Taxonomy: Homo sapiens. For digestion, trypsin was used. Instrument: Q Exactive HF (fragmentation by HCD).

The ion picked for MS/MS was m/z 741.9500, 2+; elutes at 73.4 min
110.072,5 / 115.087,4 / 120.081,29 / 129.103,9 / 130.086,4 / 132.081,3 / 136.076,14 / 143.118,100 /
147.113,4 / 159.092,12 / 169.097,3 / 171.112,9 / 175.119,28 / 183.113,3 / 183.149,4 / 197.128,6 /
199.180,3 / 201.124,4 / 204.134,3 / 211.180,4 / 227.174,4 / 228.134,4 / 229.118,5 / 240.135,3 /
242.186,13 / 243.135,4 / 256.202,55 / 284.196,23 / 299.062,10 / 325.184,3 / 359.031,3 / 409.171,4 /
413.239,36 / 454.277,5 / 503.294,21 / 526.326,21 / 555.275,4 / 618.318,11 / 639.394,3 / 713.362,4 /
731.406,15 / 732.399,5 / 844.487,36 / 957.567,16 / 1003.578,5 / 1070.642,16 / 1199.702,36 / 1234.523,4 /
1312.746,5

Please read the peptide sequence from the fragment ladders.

Precursor m/z 741.9500, charge 2+, neutral mass 1481.885 Da.

y series, C-terminal residue first, counted from water plus a proton (19.018):
y1 175.119: +156.101 = R
y? 503.294: +328.175 = residues not identified by this step
y? 618.318: +115.024 = D
y? 731.406: +113.088 = L/I
y? 844.487: +113.081 = L/I
y? 957.567: +113.080 = L/I
y? 1070.642: +113.075 = L/I
y? 1199.702: +129.060 = E
From the last y ion to the intact peptide (MH+): 283.19 = residues not identified by this step

b fragments, read from the N-terminus, starting with one proton (1.007):
b1 171.112: +170.105 = L/I with the terminal +57.02
b2 284.196: +113.084 = L/I
b3 413.239: +129.043 = E
b4 526.326: +113.087 = L/I

What the steps support is (+57.02)-LLELLLLD[328.175]R; they leave the rest open. L stands for leucine or isoleucine, which have the same mass.

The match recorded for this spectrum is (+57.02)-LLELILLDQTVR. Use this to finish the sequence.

328.175: QTV, 328.175 by calculation
Calculated mass 1481.882 Da; observed 1481.885 Da.

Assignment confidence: very likely, 85%
Identified fragments: 175.119: y1; 503.294: y4; 618.318: y5; 731.406: y6; 844.487: y7; 957.567: y8; 1070.642: y9; 1199.702: y10; 171.112: b1; 284.196: b2; 413.239: b3; 526.326: b4; 143.118: a1; 256.202: a2; 183.113: int(TV-H2O); 199.180: int(LI-CO); 201.124: int(TV); 227.174: int(LI); 229.118: int(LD); 243.135: int(LE)